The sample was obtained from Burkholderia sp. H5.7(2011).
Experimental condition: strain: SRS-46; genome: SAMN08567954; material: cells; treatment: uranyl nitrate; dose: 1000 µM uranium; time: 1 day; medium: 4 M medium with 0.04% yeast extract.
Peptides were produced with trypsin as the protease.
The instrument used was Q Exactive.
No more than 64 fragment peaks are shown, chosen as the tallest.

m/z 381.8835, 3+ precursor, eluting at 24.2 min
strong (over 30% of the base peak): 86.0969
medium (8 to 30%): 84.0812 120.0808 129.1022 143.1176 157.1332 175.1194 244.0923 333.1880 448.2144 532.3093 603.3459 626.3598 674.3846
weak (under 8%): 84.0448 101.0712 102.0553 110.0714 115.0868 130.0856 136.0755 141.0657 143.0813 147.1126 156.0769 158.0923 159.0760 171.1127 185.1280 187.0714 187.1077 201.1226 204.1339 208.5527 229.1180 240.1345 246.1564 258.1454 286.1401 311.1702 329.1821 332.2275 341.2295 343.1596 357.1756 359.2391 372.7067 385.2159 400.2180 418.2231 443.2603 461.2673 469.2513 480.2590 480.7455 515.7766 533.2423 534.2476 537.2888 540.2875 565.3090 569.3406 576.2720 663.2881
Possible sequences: {"IADGLAAAEKGK": "very strong, 99%"}
Elemental formula: C49H86N14O17 | Theoretical neutral mass: 1142.6295 Da | Precursor error: -0.8 ppm | Bond coverage: 10 of 11 | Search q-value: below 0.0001 | Measured neutral mass: 1142.629 Da | Order not shown by the fragments: D3-G4
Interpreted peaks:
- y1 +K, 147.1126
- y2 +G, 204.1339
- y3 +K, 332.2275
- y4 +E, 461.2673
- y5 +A, 532.3093
- y6 +A, 603.3459
- y7 +A, 674.3846
- y10++ +DGL, 480.2590
- y11++ +A, 515.7766
- b2 +IA, 185.1280
- b4 +DG, 357.1756
- y1-H2O, 129.1022
- y1-NH3, 130.0856
- y2-NH3, 187.1077
- y4-H2O, 443.2603
- y5-NH3++, 258.1454
- y7-NH3++, 329.1821
- a2, 157.1332
- AA-CO internal, 115.0868
- AA internal, 143.0813
- GL-CO internal, 143.1176
- AD-CO internal, 159.0760
- GL internal, 171.1127
- AD internal, 187.0714
- ADG internal, 244.0923
- DGL internal, 286.1401
- AAAE internal, 343.1596
- AAEK internal, 400.2180
- immonium E-H2O, 84.0448
- immonium K-NH3, 84.0812
- immonium L/I, 86.0969
- immonium E, 102.0553
Further peaks fit a co-eluting peptide: ALRIDGADSAR/3 at m/z 382.21, with y1 175.1194, y2 246.1564, y3 333.1880, b3 341.2295, y4 448.2144, b5 569.3406, y6 576.2720, b6 626.3598